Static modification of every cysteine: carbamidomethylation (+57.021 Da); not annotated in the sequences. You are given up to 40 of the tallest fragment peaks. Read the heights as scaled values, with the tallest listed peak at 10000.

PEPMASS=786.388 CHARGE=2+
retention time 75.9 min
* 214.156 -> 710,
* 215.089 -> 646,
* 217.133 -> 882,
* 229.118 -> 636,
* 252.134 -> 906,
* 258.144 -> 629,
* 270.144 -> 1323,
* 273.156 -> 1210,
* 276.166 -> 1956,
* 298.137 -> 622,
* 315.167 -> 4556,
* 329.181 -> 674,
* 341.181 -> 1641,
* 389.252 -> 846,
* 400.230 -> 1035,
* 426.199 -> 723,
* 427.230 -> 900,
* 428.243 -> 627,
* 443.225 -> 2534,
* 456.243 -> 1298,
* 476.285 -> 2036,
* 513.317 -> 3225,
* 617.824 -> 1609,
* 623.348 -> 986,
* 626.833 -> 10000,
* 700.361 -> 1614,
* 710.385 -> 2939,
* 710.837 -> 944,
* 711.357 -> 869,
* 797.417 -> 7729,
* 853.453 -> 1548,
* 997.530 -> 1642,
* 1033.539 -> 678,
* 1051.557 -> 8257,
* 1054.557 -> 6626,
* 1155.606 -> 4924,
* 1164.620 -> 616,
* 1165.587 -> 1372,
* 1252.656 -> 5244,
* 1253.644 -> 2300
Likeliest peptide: GDFPTGK(lac)SSFSITR
Est. probability: 75%
What each peak is: 626.83 = y11^2+; 797.42 = y7; 1054.56 = y9; 1252.66 = y11; 1155.61 = y10; 710.39 = y6; 476.29 = y4; 276.17 = y2; 997.53 = y8; 700.36 = y12^2+; 617.82 = y11-H2O^2+; 456.24 = internal-PTGK(lac); 623.35 = y5; 389.25 = y3; 258.14 = internal-GK(lac)

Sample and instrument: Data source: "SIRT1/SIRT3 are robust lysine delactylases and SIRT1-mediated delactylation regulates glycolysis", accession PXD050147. Sample origin: Homo sapiens. The sample: strain: HepG2; material: cells; health: hepatoblastoma; genotype: SIRT1 knockout; extract: lysine lactylation peptide enrichment (pan anti-Kla). Proteolysis: trypsin. Which instrument and fragmentation? Q Exactive HF and HCD.